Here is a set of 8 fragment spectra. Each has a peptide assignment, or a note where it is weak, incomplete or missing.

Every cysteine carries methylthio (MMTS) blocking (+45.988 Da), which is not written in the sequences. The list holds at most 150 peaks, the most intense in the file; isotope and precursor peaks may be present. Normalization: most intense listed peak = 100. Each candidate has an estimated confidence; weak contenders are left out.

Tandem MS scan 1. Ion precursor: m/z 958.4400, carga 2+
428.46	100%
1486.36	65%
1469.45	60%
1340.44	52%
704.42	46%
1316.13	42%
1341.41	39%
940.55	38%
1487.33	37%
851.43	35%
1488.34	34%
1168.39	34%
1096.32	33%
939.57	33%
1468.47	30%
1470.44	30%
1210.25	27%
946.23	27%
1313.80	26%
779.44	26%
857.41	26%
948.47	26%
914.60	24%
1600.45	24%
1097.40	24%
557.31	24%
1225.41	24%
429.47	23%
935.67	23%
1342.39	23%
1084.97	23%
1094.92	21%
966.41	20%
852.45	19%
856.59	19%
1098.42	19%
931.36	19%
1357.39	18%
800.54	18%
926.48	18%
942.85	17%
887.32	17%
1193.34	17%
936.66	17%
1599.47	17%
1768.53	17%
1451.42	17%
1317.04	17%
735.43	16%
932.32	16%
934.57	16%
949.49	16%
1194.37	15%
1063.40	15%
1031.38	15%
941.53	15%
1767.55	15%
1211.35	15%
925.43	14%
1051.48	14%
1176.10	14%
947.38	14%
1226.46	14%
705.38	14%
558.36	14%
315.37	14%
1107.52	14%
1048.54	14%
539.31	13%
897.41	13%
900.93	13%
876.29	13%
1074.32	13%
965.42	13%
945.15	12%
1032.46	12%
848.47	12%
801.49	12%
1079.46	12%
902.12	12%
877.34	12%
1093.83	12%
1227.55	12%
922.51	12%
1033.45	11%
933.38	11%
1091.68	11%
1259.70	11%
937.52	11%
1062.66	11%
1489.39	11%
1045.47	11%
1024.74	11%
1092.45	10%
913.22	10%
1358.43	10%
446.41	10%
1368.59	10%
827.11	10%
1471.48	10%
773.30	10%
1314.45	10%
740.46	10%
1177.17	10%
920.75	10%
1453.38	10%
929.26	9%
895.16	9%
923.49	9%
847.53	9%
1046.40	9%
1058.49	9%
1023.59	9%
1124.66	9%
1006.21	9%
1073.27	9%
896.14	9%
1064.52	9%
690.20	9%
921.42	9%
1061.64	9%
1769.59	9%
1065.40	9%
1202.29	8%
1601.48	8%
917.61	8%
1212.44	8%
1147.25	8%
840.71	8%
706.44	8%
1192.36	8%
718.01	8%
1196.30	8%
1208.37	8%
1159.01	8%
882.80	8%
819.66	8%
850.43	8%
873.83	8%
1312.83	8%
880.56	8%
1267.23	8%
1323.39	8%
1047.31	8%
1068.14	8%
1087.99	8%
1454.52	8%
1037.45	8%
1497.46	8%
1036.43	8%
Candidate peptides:
1) NSLMQDEMN[Deamidated]FFEPAIK via the M+1 peak - 0.50
2) NSLMQ[Deamidated]DEMNFFEPAIK via the M+1 peak - 0.30
3) NSLMQDEMNFFEPAIK via the M+2 peak - 0.05
Deamidation and a 13C precursor both add about 1 Da.
Fragment annotation for the leading candidate:
  1469.45 y12
  1340.44 b11-H2O
  704.42 y6
  851.43 y7
  1470.44 y12 M+1
  857.41 y14 2+
  1600.45 y13
  557.31 y5
  966.41 y8
  852.45 y7 M+1
  1193.34 b10-H2O
  735.43 y12 2+
  1194.37 b10-H2O M+1
  705.38 y6 M+1
  900.93 y15 2+
  1601.48 y13 M+1
  1323.39 y11-H2O
  1036.43 a9

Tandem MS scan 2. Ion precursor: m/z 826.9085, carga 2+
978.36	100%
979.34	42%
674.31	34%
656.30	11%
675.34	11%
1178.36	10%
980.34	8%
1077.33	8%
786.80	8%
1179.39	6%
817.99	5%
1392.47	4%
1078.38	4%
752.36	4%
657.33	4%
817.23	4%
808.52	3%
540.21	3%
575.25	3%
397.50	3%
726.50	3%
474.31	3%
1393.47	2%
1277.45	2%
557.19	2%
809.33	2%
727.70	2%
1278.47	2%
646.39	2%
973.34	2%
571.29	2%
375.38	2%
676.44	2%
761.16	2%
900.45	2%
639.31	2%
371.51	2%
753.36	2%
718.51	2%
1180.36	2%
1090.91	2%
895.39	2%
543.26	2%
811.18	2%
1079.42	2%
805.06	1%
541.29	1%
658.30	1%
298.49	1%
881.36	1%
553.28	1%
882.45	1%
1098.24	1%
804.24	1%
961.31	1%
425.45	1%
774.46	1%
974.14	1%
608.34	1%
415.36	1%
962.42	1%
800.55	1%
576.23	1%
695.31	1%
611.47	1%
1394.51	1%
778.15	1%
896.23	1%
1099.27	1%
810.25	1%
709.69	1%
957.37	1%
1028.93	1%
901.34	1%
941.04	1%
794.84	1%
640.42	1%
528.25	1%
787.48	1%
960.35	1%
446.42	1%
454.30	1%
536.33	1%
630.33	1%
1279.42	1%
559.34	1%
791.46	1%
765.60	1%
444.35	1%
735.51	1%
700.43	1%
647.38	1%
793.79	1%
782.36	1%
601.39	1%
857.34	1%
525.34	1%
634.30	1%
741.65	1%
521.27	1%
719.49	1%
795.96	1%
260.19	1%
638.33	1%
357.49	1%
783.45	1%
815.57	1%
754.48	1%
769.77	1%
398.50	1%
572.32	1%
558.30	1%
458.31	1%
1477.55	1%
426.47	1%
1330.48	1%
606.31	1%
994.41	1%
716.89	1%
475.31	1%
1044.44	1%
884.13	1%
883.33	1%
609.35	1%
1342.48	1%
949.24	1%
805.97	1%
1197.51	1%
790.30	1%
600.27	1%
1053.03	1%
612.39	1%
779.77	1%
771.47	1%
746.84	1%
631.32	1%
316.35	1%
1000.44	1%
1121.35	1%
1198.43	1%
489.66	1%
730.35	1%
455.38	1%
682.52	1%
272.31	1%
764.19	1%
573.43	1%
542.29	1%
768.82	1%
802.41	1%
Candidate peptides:
1) MKDVTVPEGSSAQFR via the M+1 peak - 0.99
Explained intensity: 65%
Fragment annotation:
  978.36 y9
  979.34 y9 M+1
  674.31 b6
  656.30 b6-H2O
  675.34 b6 M+1
  1178.36 y11
  1077.33 y10
  1179.39 y11 M+1
  1392.47 y13
  1078.38 y10 M+1
  752.36 y7
  817.23 p-H2O 2+
  575.25 b5
  474.31 b4
  1393.47 y13 M+1
  1277.45 y12
  557.19 b5-H2O
  1278.47 y12 M+1
  646.39 a6
  576.23 b5 M+1
  558.30 b5-H2O M+1
  475.31 b4 M+1

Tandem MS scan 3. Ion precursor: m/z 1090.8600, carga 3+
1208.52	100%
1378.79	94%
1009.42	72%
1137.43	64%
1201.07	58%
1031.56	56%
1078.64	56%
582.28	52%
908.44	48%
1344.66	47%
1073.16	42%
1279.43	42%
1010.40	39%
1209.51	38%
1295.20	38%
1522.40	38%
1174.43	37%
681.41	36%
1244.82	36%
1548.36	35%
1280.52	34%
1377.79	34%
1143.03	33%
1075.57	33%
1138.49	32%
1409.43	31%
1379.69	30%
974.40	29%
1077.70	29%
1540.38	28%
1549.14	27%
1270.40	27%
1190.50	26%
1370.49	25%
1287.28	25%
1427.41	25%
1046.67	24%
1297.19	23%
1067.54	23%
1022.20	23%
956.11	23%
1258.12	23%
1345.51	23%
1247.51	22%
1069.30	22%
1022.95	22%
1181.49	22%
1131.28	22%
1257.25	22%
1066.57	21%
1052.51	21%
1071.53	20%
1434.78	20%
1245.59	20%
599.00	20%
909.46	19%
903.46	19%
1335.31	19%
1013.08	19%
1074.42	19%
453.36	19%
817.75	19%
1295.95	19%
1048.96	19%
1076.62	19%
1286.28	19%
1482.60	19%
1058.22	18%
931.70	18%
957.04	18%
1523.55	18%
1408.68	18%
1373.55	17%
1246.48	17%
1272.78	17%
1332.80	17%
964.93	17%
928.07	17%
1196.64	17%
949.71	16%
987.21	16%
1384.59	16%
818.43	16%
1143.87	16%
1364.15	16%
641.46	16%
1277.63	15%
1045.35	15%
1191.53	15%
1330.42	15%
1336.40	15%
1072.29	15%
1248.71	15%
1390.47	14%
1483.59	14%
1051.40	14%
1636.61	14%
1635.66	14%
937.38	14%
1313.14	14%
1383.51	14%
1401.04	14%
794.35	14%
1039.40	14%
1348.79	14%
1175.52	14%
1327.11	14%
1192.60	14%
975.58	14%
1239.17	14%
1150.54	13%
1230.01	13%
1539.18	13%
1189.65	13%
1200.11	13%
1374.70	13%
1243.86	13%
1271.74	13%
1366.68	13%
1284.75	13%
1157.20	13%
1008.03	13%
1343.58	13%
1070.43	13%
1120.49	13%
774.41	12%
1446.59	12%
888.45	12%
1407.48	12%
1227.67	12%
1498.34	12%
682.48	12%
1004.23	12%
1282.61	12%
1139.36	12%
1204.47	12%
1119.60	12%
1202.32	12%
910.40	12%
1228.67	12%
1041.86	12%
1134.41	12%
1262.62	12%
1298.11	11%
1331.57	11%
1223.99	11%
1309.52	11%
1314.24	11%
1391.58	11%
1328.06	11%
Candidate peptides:
1) TVSSDKNELEAAQNFIDQAAQTNIVEFMR via the M+1 peak - 0.90
Explained intensity: 33%
Fragment annotation:
  1208.52 y10
  1009.42 y8
  1137.43 y9
  1031.56 b19 2+
  582.28 y4
  908.44 y7
  1344.66 b25 2+
  1279.43 y11
  1010.40 y8 M+1
  1209.51 y10 M+1
  1295.20 b24 2+
  1522.40 y13
  1174.43 b11
  681.41 y5
  1548.36 b28 2+
  1280.52 y11 M+1
  1138.49 y9 M+1
  1409.43 b26 2+
  974.40 b9
  1181.49 b22 2+
  909.46 y7 M+1
  1013.08 y17 2+
  1482.60 b27 2+ or y26-H2O 2+
  1523.55 y13 M+1
  1373.55 b13
  1636.61 y14 M+1
  1635.66 y14
  794.35 y6
  1175.52 b11 M+1
  975.58 b9 M+1
  1374.70 b13 M+1
  1407.48 y12
  682.48 y5 M+1

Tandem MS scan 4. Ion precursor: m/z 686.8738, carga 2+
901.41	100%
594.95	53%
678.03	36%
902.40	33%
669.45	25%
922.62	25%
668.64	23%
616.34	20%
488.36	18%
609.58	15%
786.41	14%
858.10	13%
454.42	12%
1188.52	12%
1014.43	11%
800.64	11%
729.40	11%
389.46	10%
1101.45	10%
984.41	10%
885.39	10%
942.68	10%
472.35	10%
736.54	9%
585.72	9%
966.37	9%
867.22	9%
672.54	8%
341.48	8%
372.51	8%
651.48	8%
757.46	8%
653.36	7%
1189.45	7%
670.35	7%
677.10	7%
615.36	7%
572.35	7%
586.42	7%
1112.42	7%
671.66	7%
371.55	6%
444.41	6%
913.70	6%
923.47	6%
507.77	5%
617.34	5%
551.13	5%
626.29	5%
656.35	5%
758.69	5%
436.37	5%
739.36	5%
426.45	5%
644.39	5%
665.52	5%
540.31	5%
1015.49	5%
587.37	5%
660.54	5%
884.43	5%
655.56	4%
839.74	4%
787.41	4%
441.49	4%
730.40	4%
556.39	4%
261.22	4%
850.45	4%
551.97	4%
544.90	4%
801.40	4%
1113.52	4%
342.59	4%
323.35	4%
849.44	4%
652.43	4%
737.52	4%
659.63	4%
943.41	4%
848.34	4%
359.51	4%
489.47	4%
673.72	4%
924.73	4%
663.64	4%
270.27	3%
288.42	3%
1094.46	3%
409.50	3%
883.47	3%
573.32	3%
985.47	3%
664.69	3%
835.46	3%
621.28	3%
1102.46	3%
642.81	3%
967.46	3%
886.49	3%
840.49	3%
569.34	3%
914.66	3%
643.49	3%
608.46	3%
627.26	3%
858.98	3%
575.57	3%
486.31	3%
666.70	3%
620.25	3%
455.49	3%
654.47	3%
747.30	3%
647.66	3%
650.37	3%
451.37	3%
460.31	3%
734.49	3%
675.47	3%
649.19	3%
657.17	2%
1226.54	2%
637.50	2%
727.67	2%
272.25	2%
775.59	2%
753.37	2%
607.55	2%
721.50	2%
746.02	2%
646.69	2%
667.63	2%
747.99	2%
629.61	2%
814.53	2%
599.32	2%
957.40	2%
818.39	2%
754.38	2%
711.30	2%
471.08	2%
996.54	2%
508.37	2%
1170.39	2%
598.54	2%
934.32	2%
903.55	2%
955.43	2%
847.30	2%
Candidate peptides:
1) AISSLN[Deamidated]GLQVQNK - 0.98
Explained intensity: 43%
Fragment annotation:
  901.41 y8
  594.95 y11 2+
  678.03 p-H2O 2+
  902.40 y8 M+1
  616.34 y5
  488.36 y4
  786.41 y7
  454.42 b5-H2O
  1188.52 y11
  1014.43 y9
  729.40 y6
  1101.45 y10
  984.41 b10
  885.39 b9
  472.35 b5
  966.37 b10-H2O
  757.46 b8
  1189.45 y11 M+1
  617.34 y5 M+1
  626.29 b7-H2O
  739.36 b8-H2O
  1015.49 y9 M+1
  787.41 y7 M+1
  730.40 y6 M+1
  261.22 y2
  489.47 y4 M+1
  985.47 b10 M+1
  1102.46 y10 M+1
  886.49 b9 M+1
  455.49 b5-H2O M+1
  1226.54 b12

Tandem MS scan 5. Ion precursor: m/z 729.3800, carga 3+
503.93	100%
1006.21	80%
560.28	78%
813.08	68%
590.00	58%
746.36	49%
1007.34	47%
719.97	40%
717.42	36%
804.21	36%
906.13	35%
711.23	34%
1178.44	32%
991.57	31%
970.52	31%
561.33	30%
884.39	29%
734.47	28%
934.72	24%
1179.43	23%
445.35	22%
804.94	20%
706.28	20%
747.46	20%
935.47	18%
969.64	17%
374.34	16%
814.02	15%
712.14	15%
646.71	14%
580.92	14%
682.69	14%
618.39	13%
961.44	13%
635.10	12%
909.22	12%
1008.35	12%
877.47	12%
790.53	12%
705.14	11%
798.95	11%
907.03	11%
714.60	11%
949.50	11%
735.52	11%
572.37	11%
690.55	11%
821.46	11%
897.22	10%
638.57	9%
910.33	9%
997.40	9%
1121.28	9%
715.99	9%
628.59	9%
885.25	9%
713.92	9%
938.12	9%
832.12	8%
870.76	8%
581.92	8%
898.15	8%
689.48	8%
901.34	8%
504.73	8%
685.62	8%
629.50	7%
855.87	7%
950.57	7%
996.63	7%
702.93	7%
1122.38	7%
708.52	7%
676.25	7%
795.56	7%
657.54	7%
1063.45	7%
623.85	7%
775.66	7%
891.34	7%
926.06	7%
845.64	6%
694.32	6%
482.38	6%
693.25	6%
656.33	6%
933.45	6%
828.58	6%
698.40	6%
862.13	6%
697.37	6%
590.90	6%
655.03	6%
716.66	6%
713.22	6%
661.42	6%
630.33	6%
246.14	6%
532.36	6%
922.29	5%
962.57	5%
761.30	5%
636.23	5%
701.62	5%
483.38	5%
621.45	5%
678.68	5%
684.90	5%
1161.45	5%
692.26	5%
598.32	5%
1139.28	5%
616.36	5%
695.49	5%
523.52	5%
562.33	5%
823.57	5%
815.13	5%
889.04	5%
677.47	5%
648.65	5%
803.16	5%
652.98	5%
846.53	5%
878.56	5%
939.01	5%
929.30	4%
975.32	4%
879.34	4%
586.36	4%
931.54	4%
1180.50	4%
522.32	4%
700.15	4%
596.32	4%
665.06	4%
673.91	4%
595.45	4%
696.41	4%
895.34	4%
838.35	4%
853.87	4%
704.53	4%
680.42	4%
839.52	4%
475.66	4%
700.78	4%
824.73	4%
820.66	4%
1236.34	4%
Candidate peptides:
1) GTILHIVSQNDPYWWQAR via the M+2 peak - 0.98
Explained intensity: 33%
Fragment annotation:
  503.93 y7 2+
  560.28 y4
  813.08 b14 2+
  590.00 b11 2+
  746.36 y5
  719.97 b13 2+
  906.13 b15 2+
  561.33 y4 M+1
  734.47 b7
  747.46 y5 M+1
  374.34 y3
  580.92 b11-H2O 2+
  618.39 y9 2+
  949.50 b9
  735.52 b7 M+1
  821.46 b8
  638.57 b12 2+ or y15 3+
  832.12 y13 2+
  950.57 b9 M+1
  246.14 y2
  522.32 b5

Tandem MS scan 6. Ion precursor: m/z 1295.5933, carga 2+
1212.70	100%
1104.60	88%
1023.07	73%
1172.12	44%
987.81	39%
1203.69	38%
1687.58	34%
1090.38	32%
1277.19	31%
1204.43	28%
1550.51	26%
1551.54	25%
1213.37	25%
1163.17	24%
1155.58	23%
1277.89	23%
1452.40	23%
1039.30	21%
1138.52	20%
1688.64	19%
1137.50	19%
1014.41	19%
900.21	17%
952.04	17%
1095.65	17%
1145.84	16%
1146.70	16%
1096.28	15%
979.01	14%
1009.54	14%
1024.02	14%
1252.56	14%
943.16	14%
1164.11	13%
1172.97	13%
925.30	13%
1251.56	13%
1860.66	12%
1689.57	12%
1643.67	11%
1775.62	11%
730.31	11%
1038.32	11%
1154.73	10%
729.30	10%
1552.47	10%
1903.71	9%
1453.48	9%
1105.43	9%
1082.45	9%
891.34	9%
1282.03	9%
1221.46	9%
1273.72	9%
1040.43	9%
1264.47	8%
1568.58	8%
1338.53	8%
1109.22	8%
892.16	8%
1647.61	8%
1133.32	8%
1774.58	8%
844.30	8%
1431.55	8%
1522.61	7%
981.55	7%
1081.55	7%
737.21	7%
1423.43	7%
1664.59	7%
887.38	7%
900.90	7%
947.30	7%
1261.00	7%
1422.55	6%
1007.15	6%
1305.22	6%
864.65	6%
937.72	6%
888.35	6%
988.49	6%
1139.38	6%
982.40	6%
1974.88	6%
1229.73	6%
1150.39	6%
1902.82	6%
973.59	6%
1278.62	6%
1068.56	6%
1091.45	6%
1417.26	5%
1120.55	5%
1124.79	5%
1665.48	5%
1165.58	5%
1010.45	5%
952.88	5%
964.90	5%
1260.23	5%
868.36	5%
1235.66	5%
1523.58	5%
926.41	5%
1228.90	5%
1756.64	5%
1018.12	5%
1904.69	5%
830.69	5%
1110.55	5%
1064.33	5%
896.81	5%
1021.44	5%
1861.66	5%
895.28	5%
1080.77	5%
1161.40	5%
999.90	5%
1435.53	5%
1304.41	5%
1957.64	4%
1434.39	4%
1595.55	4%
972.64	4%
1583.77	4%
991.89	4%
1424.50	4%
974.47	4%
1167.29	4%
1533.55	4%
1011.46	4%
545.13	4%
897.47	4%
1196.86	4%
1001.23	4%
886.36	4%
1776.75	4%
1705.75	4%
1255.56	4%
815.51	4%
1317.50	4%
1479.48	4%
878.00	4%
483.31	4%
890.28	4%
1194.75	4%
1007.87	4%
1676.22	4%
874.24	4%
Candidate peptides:
1) MDYYRPVLVNGNQHSQAAYTDF via the M+1 peak - 0.99
Explained intensity: 41%
Fragment annotation:
  1212.70 b21 2+
  1104.60 b19 2+
  1023.07 b18 2+
  1172.12 y20 2+
  987.81 b17 2+
  1687.58 b14
  1090.38 y19 2+
  1550.51 b13
  1452.40 y13
  1039.30 y9
  1688.64 b14 M+1
  1137.50 b9
  952.04 b16 2+
  925.30 b7
  1251.56 b10
  1860.66 y17
  1038.32 b8
  729.30 b5
  1453.48 y13 M+1
  1040.43 y9 M+1
  1338.53 y12
  1647.61 y15-NH3
  1774.58 b15
  1423.43 b12 M+1
  1664.59 y15
  1422.55 b12
  1150.39 y10-NH3
  1902.82 b16
  1665.48 y15 M+1
  926.41 b7 M+1
  1756.64 b15-H2O
  1861.66 y17 M+1
  1434.39 y13-H2O
  1167.29 y10

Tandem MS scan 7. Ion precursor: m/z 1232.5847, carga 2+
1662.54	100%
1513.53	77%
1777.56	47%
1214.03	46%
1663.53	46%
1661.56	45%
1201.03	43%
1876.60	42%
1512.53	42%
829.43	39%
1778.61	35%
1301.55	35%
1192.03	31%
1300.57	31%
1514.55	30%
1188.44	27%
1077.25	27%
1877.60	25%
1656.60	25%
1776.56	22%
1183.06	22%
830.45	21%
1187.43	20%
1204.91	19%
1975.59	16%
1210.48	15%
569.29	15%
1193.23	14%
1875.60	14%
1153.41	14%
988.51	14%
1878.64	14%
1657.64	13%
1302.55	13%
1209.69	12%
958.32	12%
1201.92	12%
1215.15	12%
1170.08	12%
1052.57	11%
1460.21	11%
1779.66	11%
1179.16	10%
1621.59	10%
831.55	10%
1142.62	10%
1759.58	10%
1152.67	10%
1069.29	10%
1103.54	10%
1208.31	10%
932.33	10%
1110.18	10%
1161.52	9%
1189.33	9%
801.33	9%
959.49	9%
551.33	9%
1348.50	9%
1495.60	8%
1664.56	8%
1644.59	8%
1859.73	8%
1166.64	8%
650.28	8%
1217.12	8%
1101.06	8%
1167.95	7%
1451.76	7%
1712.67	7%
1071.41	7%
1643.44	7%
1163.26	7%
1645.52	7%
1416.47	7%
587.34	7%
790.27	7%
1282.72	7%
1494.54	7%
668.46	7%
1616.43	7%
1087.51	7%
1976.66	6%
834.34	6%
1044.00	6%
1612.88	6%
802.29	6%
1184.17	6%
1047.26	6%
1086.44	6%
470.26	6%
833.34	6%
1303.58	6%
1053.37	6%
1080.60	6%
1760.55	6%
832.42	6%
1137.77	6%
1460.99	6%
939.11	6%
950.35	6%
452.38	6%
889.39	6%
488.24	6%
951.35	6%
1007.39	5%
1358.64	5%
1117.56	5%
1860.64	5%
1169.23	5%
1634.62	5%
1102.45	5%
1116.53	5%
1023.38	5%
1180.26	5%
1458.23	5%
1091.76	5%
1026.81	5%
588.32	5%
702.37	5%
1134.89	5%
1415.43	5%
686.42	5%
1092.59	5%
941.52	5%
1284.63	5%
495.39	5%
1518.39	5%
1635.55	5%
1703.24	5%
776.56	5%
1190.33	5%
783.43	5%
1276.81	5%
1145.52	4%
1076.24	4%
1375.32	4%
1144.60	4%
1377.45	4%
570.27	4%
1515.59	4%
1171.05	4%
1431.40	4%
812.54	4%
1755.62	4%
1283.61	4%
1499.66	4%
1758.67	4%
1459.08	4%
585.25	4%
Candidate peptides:
1) SATVEVVDCPDLTQ[Deamidated]EPFHLTSK via the M+1 peak - 0.60
2) SATVEVVDCPDLTQEPFHLTSK via the M+2 peak - 0.25
Deamidation and a 13C precursor both add about 1 Da.
Fragment annotation for the leading candidate:
  1662.54 y14
  1513.53 y13
  1777.56 y15
  1663.53 y14 M+1
  1876.60 y16
  829.43 y7
  1778.61 y15 M+1
  1301.55 y11
  1514.55 y13 M+1
  1188.44 y10
  1877.60 y16 M+1
  830.45 y7 M+1
  1975.59 y17
  988.51 y17 2+
  1878.64 b17
  1302.55 y11 M+1
  958.32 y8
  1759.58 y15-H2O
  1069.29 y9-H2O
  932.33 b9-H2O
  1189.33 y10 M+1
  801.33 b8
  959.49 y8 M+1
  1495.60 y13-H2O
  1644.59 y14-H2O
  1416.47 y12
  1616.43 b15-H2O
  1976.66 y17 M+1
  1047.26 b10
  950.35 b9
  1634.62 b15
  1635.55 b15 M+1
  585.25 y5

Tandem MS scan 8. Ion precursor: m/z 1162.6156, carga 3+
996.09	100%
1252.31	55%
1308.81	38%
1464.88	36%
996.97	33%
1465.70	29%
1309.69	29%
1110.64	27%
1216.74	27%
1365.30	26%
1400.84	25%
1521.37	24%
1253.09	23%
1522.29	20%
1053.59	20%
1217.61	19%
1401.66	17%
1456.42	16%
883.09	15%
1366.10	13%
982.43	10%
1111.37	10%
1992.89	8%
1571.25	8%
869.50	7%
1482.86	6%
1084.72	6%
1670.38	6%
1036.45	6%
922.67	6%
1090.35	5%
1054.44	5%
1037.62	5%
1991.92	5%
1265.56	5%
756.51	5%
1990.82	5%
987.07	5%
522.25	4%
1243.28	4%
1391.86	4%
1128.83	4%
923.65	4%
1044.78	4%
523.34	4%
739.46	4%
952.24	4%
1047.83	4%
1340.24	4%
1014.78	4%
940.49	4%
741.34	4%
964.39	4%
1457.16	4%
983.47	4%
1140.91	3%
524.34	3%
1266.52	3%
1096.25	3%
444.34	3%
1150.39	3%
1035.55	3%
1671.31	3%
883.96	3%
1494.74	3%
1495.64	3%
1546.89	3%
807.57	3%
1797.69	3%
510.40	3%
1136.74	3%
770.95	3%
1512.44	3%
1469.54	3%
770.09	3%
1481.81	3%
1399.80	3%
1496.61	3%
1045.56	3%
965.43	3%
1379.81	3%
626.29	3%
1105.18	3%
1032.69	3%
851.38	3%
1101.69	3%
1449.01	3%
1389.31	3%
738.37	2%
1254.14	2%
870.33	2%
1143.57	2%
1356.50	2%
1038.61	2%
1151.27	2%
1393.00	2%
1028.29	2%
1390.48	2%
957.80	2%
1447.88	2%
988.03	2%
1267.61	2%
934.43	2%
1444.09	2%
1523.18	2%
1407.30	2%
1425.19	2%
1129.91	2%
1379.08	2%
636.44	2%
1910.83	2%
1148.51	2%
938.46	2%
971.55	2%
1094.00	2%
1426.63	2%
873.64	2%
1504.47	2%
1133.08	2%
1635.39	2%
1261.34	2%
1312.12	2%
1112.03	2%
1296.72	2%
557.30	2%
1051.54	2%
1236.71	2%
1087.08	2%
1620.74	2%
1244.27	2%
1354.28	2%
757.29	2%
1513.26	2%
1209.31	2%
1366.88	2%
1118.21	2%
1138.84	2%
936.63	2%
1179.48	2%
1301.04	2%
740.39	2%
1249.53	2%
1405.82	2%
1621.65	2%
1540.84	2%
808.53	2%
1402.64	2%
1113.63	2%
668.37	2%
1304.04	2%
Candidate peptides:
1) TDQVIQALIALVNDPEPEHPLRVEVADEFVK via the M+1 peak - 0.85
Explained intensity: 46%
Fragment annotation:
  996.09 y17 2+
  1252.31 y22 2+
  1308.81 y23 2+
  1464.88 y26 2+
  1110.64 y19 2+
  1216.74 y21 2+ or b22-H2O 2+
  1365.30 y24 2+
  1400.84 y25 2+
  1521.37 y27 2+
  1053.59 b10 or y18 2+
  883.09 y15 2+
  982.43 b9
  1571.25 y28 2+
  869.50 b8
  1265.56 b12
  522.25 y4
  983.47 b9 M+1
  1266.52 b12 M+1
  1494.74 b14
  1495.64 b14 M+1
  1546.89 b28 2+
  1379.81 b13
  851.38 b8-H2O
  1389.31 b25 2+
  738.37 b7-H2O
  870.33 b8 M+1

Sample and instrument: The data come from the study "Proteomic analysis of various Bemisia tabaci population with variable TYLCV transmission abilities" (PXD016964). Species sampled: Bemisia tabaci. Whole-body proteomes of nine laboratory-reared whitefly populations from two cryptic species (MEAM1 and MED) differing in their ability to transmit Tomato yellow leaf curl virus were compared. The aim was to find insect and bacterial symbiont proteins associated with efficient virus transmission, with three biological and three technical replicates per population. Experimental condition: material: whole adult insects; medium: cotton seedlings. enzyme=trypsin. Instrument used: LTQ Orbitrap Velos. Fragments were measured at unit resolution, so match them within 0.5 m/z.